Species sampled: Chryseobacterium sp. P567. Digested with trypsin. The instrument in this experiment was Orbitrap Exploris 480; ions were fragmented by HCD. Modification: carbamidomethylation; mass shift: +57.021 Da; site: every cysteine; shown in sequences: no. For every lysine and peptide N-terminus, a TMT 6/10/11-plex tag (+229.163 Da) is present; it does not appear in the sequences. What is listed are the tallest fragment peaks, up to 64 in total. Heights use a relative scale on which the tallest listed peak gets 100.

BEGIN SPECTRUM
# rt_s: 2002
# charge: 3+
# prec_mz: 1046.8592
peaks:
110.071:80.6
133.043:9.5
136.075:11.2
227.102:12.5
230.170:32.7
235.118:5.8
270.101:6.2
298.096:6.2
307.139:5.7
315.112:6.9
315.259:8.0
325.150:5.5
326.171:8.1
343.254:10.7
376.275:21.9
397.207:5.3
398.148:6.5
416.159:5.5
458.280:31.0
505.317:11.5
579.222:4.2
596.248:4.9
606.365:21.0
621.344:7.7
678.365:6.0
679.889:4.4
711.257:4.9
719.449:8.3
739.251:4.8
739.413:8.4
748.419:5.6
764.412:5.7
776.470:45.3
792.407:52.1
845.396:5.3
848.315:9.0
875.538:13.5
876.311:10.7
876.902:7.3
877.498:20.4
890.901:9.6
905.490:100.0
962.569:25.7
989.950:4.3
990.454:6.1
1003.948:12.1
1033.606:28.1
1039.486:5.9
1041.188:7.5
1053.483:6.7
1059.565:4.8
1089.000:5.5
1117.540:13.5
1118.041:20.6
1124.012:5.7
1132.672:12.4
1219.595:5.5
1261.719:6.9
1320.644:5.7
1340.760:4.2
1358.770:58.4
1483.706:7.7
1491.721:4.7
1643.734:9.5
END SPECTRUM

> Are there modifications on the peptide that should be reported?
None to report.

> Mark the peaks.
| m/z | ion |
|---|---|
| 376.275 | y1+ +K |
| 505.317 | y2+ +E |
| 606.365 | y3+ +T |
| 719.449 | y4+ +L |
| 776.470 | y5+ +G |
| 875.538 | y6+ +V |
| 962.569 | y7+ +S |
| 1033.606 | y8+ +A |
| 1132.672 | y9+ +V |
| 1261.719 | y10+ +E |
| 1358.770 | y11+ +P |
| 679.889 | y11++ |
| 748.419 | y12++ +H |
| 1117.540 | y18++ |
| 343.254 | b1+ +I |
| 458.280 | b2+ +D |
| 621.344 | b3+ +Y |
| 678.365 | b4+ +G |
| 792.407 | b5+ +N |
| 905.490 | b6+ +I |
| 1059.565 | b8+ +PG |
| 1219.595 | b9+ +C |
| 1320.644 | b10+ +T |
| 1483.706 | b11+ +Y |
| 1643.734 | b12+ +C |
| 890.901 | b13++ +H |
| 1003.948 | b15++ +PE |
| 1053.483 | b16++ +V |
| 1089.000 | b17++ +A |
| 1340.760 | y11-H2O+ |
| 739.413 | y12-H2O++ |
| 1124.012 | b18-NH3++ |
| 315.259 | a1+ |
| 764.412 | a5+ |
| 877.498 | a6+ |
| 1041.188 | precursor-NH3+++ |
| 227.102 | internal-PE |
| 235.118 | internal-HP |
| 270.101 | internal-CH-CO |
| 298.096 | internal-CH |
| 315.112 | internal-PGC |
| 326.171 | internal-PEV |
| 397.207 | internal-PEVA |
| 416.159 | internal-PGCT |
| 579.222 | internal-PGCTY |
| 739.251 | internal-PGCTYC |
| 110.071 | immonium H |
| 133.043 | immonium C(cam) |
| 136.075 | immonium Y |
| 230.170 | tag ion |
| 1118.041 | y18++ iso1 |

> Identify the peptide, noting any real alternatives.
#1 IDYGNIPGCTYCHPEVASVGLTEK	confident, 99%

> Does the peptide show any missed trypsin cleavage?
No missed cleavages.

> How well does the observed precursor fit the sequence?
The calculated value is m/z 1046.8595, and the resulting error is -0.3 ppm.

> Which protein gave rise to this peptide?
Dihydrolipoyl dehydrogenase (AOB46_02405, A0A0N0IY78, Chryseobacterium indologenes), residues 338 to 361; number of other genes with the same peptide: 3.